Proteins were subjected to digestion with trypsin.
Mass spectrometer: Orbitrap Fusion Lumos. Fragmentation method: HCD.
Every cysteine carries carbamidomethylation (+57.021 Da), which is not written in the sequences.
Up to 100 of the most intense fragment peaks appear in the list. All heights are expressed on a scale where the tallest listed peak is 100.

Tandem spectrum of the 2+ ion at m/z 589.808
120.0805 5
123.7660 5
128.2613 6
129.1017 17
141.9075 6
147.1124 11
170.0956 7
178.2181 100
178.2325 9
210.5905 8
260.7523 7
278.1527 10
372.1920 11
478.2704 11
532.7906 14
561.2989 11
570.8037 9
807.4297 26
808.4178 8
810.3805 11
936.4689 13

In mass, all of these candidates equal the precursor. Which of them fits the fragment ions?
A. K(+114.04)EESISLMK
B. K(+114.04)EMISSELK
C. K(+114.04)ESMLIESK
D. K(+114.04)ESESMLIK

A. Series b and y, matched ions: 6 for A, 4 for B, 4 for C and 4 for D.

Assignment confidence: 0.99
Peak labels:
m/z 129.1017: y1-18
m/z 147.1124: y1
m/z 278.1527: y2
m/z 372.1920: b2
m/z 478.2704: y4
m/z 807.4297: y7
m/z 936.4689: y8